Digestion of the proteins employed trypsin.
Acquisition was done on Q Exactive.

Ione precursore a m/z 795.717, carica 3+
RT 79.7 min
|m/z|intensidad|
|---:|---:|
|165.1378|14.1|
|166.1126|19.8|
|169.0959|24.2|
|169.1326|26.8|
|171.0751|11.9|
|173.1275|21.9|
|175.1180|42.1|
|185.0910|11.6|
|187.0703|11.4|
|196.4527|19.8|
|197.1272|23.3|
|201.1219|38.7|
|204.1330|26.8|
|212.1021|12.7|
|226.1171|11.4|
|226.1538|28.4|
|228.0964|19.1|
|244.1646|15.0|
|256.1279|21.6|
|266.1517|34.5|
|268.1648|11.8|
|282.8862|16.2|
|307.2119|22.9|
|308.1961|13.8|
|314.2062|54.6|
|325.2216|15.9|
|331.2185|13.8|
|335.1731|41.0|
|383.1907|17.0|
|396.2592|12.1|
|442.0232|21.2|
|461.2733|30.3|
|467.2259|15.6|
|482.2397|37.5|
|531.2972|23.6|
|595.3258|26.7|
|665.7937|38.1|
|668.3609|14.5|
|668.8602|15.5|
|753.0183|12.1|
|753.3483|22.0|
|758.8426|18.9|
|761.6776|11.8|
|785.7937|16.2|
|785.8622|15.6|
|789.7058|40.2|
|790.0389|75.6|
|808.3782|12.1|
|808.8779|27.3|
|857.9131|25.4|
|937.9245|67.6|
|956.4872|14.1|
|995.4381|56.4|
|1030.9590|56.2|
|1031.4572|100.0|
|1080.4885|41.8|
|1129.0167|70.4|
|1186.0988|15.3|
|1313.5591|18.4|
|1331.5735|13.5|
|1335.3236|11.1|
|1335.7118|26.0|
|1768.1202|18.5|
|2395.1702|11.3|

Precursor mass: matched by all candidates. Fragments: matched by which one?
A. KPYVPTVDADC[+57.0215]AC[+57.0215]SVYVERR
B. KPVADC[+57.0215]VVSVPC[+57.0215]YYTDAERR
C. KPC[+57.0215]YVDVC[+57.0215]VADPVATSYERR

KPVADC[+57.0215]VVSVPC[+57.0215]YYTDAERR, choice B.

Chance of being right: 0.99
Peak identities:
166.11 → y(2)++
169.13 → int(PV-CO)
175.12 → y(1)
187.07 → int(AD)
197.13 → int(PV)
226.15 → b(2)
266.15 → y(4)++
268.16 → int(PVA)
307.21 → b(3)-H2O
308.20 → b(3)-NH3
325.22 → b(3)
331.22 → y(2)
383.19 → int(PVAD)
396.26 → b(4)
531.30 → y(4)
665.79 → y(10)++
753.02 → y(19)+++
753.35 → y(19)+++ 13C
758.84 → y(12)++
789.71 → parent-H2O+++
790.04 → parent-NH3+++
808.38 → y(13)++
857.91 → y(14)++
937.92 → y(15)++
956.49 → b(9)
995.44 → y(16)++
1030.96 → y(17)++
1031.46 → y(17)++ 13C
1080.49 → y(18)++
1129.02 → y(19)++
1313.56 → y(10)-NH3